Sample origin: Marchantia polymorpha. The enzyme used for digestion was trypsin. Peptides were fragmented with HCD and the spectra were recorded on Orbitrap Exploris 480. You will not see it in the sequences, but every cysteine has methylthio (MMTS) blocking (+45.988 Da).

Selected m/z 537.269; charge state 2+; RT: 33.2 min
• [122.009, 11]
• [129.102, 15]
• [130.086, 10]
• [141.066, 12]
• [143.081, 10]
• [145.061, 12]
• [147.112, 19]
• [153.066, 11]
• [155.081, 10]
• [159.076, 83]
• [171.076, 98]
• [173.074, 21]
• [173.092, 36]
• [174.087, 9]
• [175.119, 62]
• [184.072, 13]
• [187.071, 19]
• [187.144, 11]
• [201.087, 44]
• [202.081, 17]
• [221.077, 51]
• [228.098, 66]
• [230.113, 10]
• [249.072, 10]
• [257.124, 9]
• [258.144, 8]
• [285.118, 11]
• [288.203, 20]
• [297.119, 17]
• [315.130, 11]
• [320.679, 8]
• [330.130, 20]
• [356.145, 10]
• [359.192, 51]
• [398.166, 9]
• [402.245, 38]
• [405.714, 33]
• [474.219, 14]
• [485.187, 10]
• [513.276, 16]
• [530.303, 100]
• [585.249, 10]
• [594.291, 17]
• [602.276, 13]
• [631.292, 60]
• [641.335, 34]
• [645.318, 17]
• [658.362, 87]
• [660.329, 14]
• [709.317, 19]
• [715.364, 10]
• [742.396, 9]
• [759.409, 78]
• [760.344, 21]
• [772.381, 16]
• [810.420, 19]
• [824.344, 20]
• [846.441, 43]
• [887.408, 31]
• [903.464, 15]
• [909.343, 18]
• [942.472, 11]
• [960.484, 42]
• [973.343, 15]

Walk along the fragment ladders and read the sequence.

Precursor (2+) at m/z 537.269: neutral mass 1072.523 Da.

y ladder (C-terminus first), start = water + proton (19.018):
y1 175.119: +156.101 = R
y2 288.203: +113.084 = L/I
y3 402.245: +114.042 = N
y4 530.303: +128.058 = Q
y5 658.362: +128.059 = Q
y6 759.409: +101.047 = T
y7 846.441: +87.032 = S
y8 903.464: +57.023 = G
y9 960.484: +57.020 = G
Step from the final y ion to the whole peptide (MH+): 113.05 = A with the terminal +42.01

b series (read from the N-terminus; start 1.007, a proton):
b? 171.076: +170.069 = a gap that this step does not resolve
b? 228.098: +57.022 = G
b? 315.130: +87.032 = S

The peptide assignment is (ac)-AGGSTQQNIR, for which the calculated mass is 1072.526 Da. Note that the steps do not separate L from I.

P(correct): 0.99
Identified fragments:
143.08	a2
145.06	int GS
153.07	b2-H2O
171.08	b2
175.12	y1
184.07	int GGS-H2O
202.08	int GGS
228.10	b3
230.11	int TQ
257.12	int QQ
288.20	y2
297.12	b4-H2O
315.13	b4
398.17	b5-H2O
402.25	y3
513.28	y4-NH3
530.30	y4
641.34	y5-NH3
658.36	y5
759.41	y6
846.44	y7
903.46	y8
942.47	y9-H2O
960.48	y9